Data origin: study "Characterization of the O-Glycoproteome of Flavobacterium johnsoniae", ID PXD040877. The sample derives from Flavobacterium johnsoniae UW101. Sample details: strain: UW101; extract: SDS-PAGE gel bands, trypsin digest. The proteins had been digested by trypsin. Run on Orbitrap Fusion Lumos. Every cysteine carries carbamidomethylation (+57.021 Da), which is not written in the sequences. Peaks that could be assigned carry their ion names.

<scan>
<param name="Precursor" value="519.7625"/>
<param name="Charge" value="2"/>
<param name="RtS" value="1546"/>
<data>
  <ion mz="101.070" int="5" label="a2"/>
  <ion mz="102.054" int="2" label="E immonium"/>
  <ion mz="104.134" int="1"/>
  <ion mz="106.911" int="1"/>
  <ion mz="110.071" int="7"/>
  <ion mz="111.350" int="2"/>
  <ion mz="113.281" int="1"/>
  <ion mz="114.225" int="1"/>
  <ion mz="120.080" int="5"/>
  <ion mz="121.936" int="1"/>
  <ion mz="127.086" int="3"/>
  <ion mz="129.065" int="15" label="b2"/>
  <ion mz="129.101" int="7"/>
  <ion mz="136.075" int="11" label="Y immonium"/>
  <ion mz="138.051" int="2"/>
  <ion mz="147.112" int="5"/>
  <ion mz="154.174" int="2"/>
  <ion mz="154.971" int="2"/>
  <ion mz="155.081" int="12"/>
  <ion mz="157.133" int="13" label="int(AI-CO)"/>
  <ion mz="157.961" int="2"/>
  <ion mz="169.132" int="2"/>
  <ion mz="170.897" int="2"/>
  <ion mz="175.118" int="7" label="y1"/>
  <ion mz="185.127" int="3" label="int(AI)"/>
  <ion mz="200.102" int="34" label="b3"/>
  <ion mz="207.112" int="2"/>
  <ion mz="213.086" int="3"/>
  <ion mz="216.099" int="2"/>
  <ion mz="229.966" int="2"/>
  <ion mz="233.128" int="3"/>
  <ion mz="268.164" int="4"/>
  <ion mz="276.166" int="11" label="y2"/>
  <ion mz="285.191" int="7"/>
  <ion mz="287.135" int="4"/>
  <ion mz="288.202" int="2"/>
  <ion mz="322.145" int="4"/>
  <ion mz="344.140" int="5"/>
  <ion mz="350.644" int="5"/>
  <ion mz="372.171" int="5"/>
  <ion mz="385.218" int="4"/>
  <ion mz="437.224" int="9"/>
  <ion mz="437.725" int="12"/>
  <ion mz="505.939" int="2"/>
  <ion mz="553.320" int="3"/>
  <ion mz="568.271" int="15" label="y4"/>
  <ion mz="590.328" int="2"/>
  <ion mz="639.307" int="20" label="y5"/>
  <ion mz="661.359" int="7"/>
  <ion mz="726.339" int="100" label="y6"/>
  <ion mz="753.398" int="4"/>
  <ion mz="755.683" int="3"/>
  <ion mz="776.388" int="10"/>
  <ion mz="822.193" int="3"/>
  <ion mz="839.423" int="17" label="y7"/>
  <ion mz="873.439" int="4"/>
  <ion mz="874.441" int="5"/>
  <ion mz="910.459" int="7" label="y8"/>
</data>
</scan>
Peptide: GAAISAYETR (prob. 99%)
Modifications: none
Chemical formula: C44H71N13O16
Theoretical neutral mass: 1037.5142 Da
Intensity explained: 60%
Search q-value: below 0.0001
Protein: beta-glucosidase (Fjoh_1564, A5FJM2)
Residues: 154-163
Residues the ladder does not order: G1-A2, Y7-E8